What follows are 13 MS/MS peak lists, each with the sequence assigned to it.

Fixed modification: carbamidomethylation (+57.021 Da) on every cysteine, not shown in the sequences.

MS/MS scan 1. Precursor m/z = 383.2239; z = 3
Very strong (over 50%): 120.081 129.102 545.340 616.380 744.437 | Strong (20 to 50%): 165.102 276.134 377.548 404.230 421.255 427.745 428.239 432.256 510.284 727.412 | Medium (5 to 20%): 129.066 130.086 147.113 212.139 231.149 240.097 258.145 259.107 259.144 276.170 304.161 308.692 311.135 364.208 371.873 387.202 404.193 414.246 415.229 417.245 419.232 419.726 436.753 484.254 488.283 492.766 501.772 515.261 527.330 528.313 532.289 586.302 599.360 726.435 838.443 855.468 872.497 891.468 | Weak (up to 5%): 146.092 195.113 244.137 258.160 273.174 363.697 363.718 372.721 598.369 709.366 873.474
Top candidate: KFQQAIREK
Certainty: firm
Formula: C51H86N16O14 | Calculated monoisotopic mass: 1146.6509 Da | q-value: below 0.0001 | Taxon: Trichoplusia ni
Assignments: 120.081 imm F, 129.102 y1-H2O, 130.086 y1-NH3, 147.113 y1, 258.145 y2-H2O, 258.160 b2-H2O, 259.144 b2-NH3, 273.174 y4 2+, 276.134 int. FQ, 276.170 b2, 308.692 y5 2+, 363.718 y6-H2O 2+, 364.208 y6-NH3 2+, 372.721 y6 2+, 377.548 prec-NH3 3+, 387.202 b3-NH3, 404.193 int. FQQ, 404.230 b3, 414.246 y3-H2O, 415.229 y3-NH3, 432.256 y3, 492.766 b8-NH3 2+, 501.772 y8-NH3 2+, 510.284 y8 2+, 515.261 b4-NH3, 527.330 y4-H2O, 528.313 y4-NH3, 532.289 b4, 545.340 y4, 586.302 b5-NH3, 598.369 y5-H2O, 616.380 y5, 727.412 y6-NH3, 744.437 y6

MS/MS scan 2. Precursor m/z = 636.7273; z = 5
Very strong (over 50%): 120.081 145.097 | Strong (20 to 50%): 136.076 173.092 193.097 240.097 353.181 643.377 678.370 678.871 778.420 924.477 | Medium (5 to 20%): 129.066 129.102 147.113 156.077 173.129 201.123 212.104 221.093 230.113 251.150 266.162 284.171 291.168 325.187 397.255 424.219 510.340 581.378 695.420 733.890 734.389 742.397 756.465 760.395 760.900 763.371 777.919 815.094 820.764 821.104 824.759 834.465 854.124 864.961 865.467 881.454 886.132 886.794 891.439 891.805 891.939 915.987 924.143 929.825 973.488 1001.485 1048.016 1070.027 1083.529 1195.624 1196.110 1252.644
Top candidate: TAGYNNVNVRNFTTSWRDGLAFNAIIHK
Certainty: good
Formula: C142H215N43O41 | Calculated monoisotopic mass: 3178.6061 Da | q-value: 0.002 | Taxon: Trichoplusia ni
Assignments: 120.081 imm F, 129.102 y1-H2O, 136.076 imm Y, 145.097 a2, 147.113 y1, 173.092 b2, 212.104 b3-H2O, 230.113 b3, 266.162 y2-H2O, 284.171 y2, 397.255 y3, 510.340 y4, 581.378 y5, 695.420 y6, 820.764 y21 3+, 821.104 y21 3+ isotope, 864.961 y15 2+, 865.467 y15 2+ isotope, 891.805 y23 3+, 929.825 y24 3+

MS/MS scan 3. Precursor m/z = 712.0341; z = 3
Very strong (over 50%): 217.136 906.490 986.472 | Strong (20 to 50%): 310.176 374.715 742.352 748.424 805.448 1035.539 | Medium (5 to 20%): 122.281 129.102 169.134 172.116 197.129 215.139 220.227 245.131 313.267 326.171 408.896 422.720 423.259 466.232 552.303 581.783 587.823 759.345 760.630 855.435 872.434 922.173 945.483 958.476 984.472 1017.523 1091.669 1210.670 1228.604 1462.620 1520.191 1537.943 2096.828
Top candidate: MLQDRDLNIETGPVEIYK
Certainty: firm
Formula: C93H152N24O31S | Calculated monoisotopic mass: 2133.0776 Da | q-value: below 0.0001 | Taxon: Trichoplusia ni
Assignments: 129.102 y1-H2O, 169.134 int. PV-CO, 197.129 int. PV, 217.136 a2, 245.131 b2, 310.176 y2, 326.171 int. PVE, 374.715 y6 2+, 423.259 y3, 552.303 y4, 742.352 b13 2+, 748.424 y6, 759.345 b6, 805.448 y7, 872.434 b7, 906.490 y8, 945.483 y16 2+, 958.476 a8, 986.472 b8, 1017.523 y9-H2O, 1035.539 y9, 1228.604 b10

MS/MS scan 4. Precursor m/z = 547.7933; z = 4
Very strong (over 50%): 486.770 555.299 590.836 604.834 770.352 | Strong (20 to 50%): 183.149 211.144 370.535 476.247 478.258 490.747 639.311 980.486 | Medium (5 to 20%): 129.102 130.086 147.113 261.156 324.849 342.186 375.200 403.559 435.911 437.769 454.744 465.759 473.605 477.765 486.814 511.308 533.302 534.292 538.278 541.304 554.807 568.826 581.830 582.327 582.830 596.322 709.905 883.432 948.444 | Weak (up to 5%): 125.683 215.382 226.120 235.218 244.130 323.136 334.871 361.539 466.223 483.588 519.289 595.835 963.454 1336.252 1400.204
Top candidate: TRRRLSSDHVPIMYTNNK
Certainty: firm
Formula: C92H154N32O28S | Calculated monoisotopic mass: 2187.1331 Da | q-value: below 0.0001 | Taxon: Trichoplusia ni
Assignments: 129.102 y1-H2O, 130.086 y1-NH3, 147.113 y1, 183.149 int. PI-CO, 211.144 int. PI, 244.130 y2-NH3, 261.156 y2, 324.849 b8 3+, 342.186 int. PIM, 370.535 b9 3+, 375.200 y3, 403.559 b10 3+, 435.911 b11 3+, 473.605 b12 3+, 476.247 y4, 477.765 b8-H2O 2+, 478.258 b8-NH3 2+, 486.770 b8 2+, 490.747 y8 2+, 555.299 b9 2+, 595.835 b10-H2O 2+, 596.322 b10-NH3 2+, 604.834 b10 2+, 639.311 y5, 709.905 b12 2+, 770.352 y6, 883.432 y7, 963.454 y8-NH3, 980.486 y8

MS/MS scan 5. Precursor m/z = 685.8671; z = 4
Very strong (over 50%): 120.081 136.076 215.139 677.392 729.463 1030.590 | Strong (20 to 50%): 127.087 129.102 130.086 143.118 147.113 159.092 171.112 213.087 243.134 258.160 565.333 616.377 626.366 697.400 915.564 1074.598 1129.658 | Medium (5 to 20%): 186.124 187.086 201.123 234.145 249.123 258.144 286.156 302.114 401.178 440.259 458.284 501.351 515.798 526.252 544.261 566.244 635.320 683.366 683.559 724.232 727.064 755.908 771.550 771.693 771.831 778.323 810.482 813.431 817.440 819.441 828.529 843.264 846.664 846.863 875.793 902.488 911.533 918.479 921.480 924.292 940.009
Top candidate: VWDIYGKPNLEHTIYTIASVGHVK
Certainty: good
Formula: C128H194N32O35 | Calculated monoisotopic mass: 2739.4384 Da | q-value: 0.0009 | Taxon: Trichoplusia ni
Assignments: 129.102 y1-H2O, 130.086 y1-NH3, 136.076 imm Y, 147.113 y1, 159.092 imm W, 258.144 int. ASV, 258.160 a2, 286.156 b2, 401.178 b3, 440.259 y4, 626.366 y6, 697.400 y7, 810.482 y8, 911.533 y9, 940.009 y17 2+, 1074.598 y10

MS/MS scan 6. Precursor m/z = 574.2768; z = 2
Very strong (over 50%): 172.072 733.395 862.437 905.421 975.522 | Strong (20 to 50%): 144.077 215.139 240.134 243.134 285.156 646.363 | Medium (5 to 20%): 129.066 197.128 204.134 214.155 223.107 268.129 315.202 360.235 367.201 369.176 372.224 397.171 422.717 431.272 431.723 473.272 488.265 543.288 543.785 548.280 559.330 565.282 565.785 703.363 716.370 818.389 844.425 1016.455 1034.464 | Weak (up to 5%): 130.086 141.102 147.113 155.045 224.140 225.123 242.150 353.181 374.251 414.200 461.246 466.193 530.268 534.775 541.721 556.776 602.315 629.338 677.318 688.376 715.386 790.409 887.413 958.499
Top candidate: IESDTETGPAK
Certainty: firm
Formula: C47H78N12O21 | Calculated monoisotopic mass: 1146.5404 Da | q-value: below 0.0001 | Taxon: Trichoplusia ni
Assignments: 130.086 y1-NH3, 147.113 y1, 215.139 a2, 225.123 b2-H2O, 243.134 b2, 315.202 y3, 372.224 y4, 473.272 y5, 602.315 y6, 703.363 y7, 818.389 y8, 887.413 y9-H2O, 905.421 y9, 1016.455 y10-H2O, 1034.464 y10

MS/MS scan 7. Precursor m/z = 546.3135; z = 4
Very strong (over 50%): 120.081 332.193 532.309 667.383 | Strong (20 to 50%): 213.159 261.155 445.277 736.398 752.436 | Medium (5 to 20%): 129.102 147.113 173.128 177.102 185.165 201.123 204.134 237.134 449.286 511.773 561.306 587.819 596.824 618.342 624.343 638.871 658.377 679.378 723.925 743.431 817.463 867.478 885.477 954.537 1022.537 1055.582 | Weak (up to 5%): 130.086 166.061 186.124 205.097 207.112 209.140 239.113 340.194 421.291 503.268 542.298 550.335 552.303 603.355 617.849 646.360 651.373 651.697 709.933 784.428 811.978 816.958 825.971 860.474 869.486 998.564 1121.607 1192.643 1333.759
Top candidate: VLVHTTLIRDGAGLGFSIAGGK
Certainty: firm
Formula: C98H164N28O28 | Calculated monoisotopic mass: 2181.2270 Da | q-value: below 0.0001 | Taxon: Trichoplusia ni
Assignments: 120.081 imm F, 129.102 y1-H2O, 130.086 y1-NH3, 147.113 y1, 173.128 int. SI-CO, 177.102 int. GF-CO, 185.165 a2, 186.124 y2-H2O, 201.123 int. SI, 204.134 y2, 205.097 int. GF, 209.140 int. VH-CO, 213.159 b2, 237.134 int. VH, 239.113 int. HT, 261.155 y3, 332.193 y4, 340.194 y7 2+, 421.291 a4, 445.277 y5, 449.286 b4, 532.309 y6, 550.335 b5, 603.355 b11 2+, 624.343 y19 3+, 638.871 b12 2+, 658.377 b13-H2O 2+, 667.383 b13 2+, 679.378 y7, 723.925 b14 2+, 736.398 y8, 743.431 b15-H2O 2+, 752.436 b15 2+, 816.958 y17 2+, 817.463 b16-NH3 2+, 825.971 b16 2+, 860.474 b17-H2O 2+, 867.478 y18 2+, 869.486 b17 2+, 1333.759 b13

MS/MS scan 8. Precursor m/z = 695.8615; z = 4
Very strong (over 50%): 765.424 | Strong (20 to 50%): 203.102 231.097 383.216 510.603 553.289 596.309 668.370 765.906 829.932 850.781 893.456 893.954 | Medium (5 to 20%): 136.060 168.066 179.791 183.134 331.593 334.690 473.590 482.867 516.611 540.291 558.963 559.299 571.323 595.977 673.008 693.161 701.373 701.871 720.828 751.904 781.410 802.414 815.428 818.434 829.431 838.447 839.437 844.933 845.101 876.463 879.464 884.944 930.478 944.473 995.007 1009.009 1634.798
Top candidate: TEPPSRTQQRQPPQQQQPPPAQQK
Certainty: good
Formula: C117H190N40O39 | Calculated monoisotopic mass: 2779.4114 Da | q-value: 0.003 | Taxon: Trichoplusia ni
Assignments: 203.102 a2, 231.097 b2, 334.690 y6 2+, 383.216 y7 2+, 571.323 y5, 668.370 y6, 765.424 y7, 818.434 y21 3+, 850.781 y22 3+, 876.463 y8-NH3, 944.473 b16 2+

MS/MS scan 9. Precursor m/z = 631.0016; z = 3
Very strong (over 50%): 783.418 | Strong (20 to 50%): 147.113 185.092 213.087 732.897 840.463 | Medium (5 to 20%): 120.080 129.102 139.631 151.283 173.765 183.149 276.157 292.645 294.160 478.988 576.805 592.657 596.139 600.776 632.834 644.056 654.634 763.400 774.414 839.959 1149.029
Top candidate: DPITSLLGRNVNFTSEK
Certainty: good
Formula: C82H135N23O28 | Calculated monoisotopic mass: 1889.9847 Da | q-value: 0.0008 | Taxon: Trichoplusia ni
Assignments: 120.080 imm F, 129.102 y1-H2O, 147.113 y1, 185.092 a2, 213.087 b2, 276.157 y2, 592.657 y16 3+, 632.834 y11 2+, 732.897 y13 2+, 774.414 y14-H2O 2+, 783.418 y14 2+, 839.959 y15 2+

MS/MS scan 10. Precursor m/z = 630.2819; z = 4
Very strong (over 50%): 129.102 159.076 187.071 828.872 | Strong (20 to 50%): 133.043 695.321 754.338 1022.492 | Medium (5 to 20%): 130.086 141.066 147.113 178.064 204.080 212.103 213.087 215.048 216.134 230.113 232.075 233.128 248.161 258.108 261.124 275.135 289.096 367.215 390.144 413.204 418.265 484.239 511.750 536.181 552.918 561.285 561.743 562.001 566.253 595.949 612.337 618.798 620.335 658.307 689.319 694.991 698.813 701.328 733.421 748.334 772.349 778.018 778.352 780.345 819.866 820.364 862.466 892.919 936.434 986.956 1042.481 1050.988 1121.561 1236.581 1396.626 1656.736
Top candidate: DAACQTSKPYCDVCEIRESTK
Certainty: firm
Formula: C101H164N30O39S3 | Calculated monoisotopic mass: 2517.0934 Da | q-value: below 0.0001 | Taxon: Trichoplusia ni
Assignments: 129.102 y1-H2O, 130.086 y1-NH3, 133.043 imm C(cam), 147.113 y1, 159.076 a2, 187.071 b2, 204.080 int. AC-CO, 216.134 int. SK, 230.113 a3, 232.075 int. AC, 233.128 int. PY-CO, 248.161 y2, 258.108 b3, 261.124 int. PY, 289.096 int. CQ, 367.215 y6 2+, 390.144 int. CQT, 511.750 y8 2+, 536.181 int. PYCD, 552.918 y13 3+, 561.285 y9 2+, 561.743 b10 2+, 618.798 y10 2+, 620.335 y5, 658.307 y16 3+, 698.813 y11 2+, 733.421 y6, 754.338 y18 3+, 778.018 y19 3+, 778.352 y19 3+ isotope, 780.345 y12 2+, 819.866 y13-H2O 2+, 820.364 y13-NH3 2+, 828.872 y13 2+, 862.466 y7, 892.919 y14 2+, 936.434 y15 2+, 986.956 y16 2+, 1022.492 y8, 1042.481 y17-NH3 2+, 1050.988 y17 2+, 1121.561 y9, 1236.581 y10, 1396.626 y11, 1656.736 y13

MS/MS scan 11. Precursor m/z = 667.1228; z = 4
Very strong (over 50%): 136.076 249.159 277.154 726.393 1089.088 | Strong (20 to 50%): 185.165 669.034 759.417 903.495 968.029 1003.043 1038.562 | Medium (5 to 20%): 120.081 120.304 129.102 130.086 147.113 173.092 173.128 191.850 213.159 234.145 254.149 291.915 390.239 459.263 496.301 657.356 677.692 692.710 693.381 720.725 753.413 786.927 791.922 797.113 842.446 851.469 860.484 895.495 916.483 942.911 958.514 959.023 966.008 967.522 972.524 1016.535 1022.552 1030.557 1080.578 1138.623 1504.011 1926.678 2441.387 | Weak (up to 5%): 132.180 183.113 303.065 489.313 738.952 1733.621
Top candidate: LYLVTAAQSTGAVRNERIIDFLSK
Certainty: firm
Formula: C119H197N33O36 | Calculated monoisotopic mass: 2664.4599 Da | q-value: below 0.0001 | Taxon: Trichoplusia ni
Assignments: 120.081 imm F, 129.102 y1-H2O, 130.086 y1-NH3, 136.076 imm Y, 147.113 y1, 173.092 int. TA, 185.165 int. LV-CO, 213.159 int. LV, 234.145 y2, 249.159 a2, 277.154 b2, 390.239 b3, 489.313 b4, 496.301 y8 2+, 669.034 y18 3+, 692.710 y19 3+, 726.393 y20 3+, 759.417 y21 3+, 797.113 y22 3+, 851.469 y23 3+, 860.484 b8, 903.495 y16 2+, 958.514 y17-H2O 2+, 959.023 y17-NH3 2+, 967.522 y17 2+, 968.029 y17 2+ isotope, 1003.043 y18 2+, 1030.557 b10-H2O, 1038.562 y19 2+, 1080.578 y20-NH3 2+, 1089.088 y20 2+, 1138.623 y21 2+

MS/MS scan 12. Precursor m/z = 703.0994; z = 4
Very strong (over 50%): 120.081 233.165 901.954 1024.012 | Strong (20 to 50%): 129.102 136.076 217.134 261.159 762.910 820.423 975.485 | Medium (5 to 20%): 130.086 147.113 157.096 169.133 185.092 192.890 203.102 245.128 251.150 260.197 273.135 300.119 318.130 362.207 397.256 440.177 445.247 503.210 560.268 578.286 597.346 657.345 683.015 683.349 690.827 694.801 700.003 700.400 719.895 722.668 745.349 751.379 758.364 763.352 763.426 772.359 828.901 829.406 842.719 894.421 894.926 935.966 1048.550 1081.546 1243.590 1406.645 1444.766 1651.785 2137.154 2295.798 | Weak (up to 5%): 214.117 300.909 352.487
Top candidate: FITTDANPFYDSFIRWQFYHLK
Certainty: firm
Formula: C137H185N31O34 | Calculated monoisotopic mass: 2808.3700 Da | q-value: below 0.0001 | Taxon: Trichoplusia ni
Assignments: 120.081 imm F, 129.102 y1-H2O, 130.086 y1-NH3, 136.076 imm Y, 147.113 y1, 185.092 int. TT-H2O, 203.102 int. TT, 217.134 int. PF-CO, 233.165 a2, 245.128 int. PF, 251.150 int. HL, 260.197 y2, 261.159 b2, 300.119 int. TTD-H2O, 318.130 int. TTD, 362.207 b3, 397.256 y3, 445.247 b4-H2O, 560.268 b5-H2O, 578.286 b5, 683.015 y15 3+, 683.349 y15 3+ isotope, 745.349 b7-H2O, 762.910 y11 2+, 763.352 b7, 820.423 y12 2+, 894.926 b15 2+, 901.954 y13 2+, 975.485 y14 2+, 1024.012 y15 2+

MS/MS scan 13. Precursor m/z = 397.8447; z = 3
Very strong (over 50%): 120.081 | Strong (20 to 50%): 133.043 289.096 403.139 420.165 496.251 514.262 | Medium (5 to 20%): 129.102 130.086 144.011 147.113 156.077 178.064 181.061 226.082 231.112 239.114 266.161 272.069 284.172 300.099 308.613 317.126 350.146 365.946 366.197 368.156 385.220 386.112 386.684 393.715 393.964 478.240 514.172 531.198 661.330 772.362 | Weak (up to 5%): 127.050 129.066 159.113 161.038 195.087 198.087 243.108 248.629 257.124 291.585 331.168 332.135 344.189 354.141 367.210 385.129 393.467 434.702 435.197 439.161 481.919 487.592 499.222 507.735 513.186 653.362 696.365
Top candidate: CQNQFETHK
Certainty: firm
Formula: C49H74N16O17S | Calculated monoisotopic mass: 1190.5139 Da | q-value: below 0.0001 | Taxon: Trichoplusia ni
Assignments: 120.081 imm F, 129.102 y1-H2O, 130.086 y1-NH3, 133.043 a1, 147.113 y1, 239.114 int. TH, 243.108 int. QN, 248.629 y4-H2O 2+, 266.161 y2-H2O, 272.069 b2-NH3, 284.172 y2, 289.096 b2, 331.168 y5 2+, 350.146 int. ETH-H2O, 367.210 y3-H2O, 368.156 int. ETH, 385.129 b3-H2O, 385.220 y3, 386.112 b3-NH3, 386.684 y6-NH3 2+, 403.139 b3, 496.251 y4-H2O, 507.735 y8-NH3 2+, 513.186 b4-H2O, 514.172 b4-NH3, 514.262 y4, 531.198 b4, 661.330 y5, 772.362 y6-NH3

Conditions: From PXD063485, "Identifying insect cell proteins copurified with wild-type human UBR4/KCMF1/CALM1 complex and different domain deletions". Species of origin: Trichoplusia ni. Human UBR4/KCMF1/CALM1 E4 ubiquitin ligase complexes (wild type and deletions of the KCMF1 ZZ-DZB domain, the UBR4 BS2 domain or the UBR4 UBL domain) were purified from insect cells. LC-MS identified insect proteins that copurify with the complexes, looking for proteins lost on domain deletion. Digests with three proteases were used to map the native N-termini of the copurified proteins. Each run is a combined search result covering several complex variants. Sample conditions: strain: High Five cells; material: purified recombinant human UBR4/KCMF1/CALM1 complex with copurified insect proteins; extract: HisTrap affinity and size-exclusion purification. Peptides were produced with trypsin as the protease. The instrument in this experiment was Orbitrap Exploris 480; ions were fragmented by HCD.